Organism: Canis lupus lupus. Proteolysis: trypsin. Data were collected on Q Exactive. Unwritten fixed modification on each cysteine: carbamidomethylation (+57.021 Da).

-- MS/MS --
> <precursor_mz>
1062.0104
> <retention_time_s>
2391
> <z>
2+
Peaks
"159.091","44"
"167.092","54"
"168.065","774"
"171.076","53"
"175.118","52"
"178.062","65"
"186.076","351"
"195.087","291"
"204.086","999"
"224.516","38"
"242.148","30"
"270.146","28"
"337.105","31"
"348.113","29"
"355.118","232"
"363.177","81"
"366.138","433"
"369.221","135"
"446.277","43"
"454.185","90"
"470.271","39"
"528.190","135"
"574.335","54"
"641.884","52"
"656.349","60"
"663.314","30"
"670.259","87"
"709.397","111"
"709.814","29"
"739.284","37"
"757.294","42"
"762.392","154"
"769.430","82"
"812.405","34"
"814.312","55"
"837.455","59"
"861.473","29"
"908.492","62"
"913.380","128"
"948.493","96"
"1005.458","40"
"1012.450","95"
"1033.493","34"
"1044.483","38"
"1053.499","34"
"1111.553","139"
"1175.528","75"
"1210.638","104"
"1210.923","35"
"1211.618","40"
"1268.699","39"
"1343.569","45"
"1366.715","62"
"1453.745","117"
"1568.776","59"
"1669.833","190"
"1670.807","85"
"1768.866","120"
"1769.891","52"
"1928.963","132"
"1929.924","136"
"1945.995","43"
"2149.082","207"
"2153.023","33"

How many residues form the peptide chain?
Residue count: 19.

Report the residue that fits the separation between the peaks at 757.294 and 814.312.
Between the peaks lies a gap of 57.018, matching glycine (G), for which the residue mass is 57.021.

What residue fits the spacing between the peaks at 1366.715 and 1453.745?
gap=87.030; residue=serine (S); residue mass=87.032

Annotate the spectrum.
mz,ion
446.277,y3
574.335,y4
762.392,y6
861.473,y7
948.493,y8
1111.553,y9
1210.638,y10
1366.715,y12
1453.745,y13
1568.776,y14
1669.833,y15
1768.866,y16
1033.493,y18^2
195.087,b2
355.118,b3
454.185,b4
670.259,b6
757.294,b7
814.312,b8
913.380,b9
1012.450,b10
1175.528,b11
709.814,b14^2
337.105,b3-H2O
739.284,b7-H2O
167.092,a2
1053.499,prec-NH3^2
159.091,imm. W

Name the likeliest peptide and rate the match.
#1 GHCVTDSGVVYSVGMQWLK, 99%

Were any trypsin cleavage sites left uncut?
No missed cleavages.

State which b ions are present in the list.
b2, b3, b4, b6, b7, b8, b9, b10, b11 and b14.

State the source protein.
Fibronectin (FN1, Q28275), residues 283 to 301 (not unique: other genes encoding it, 2).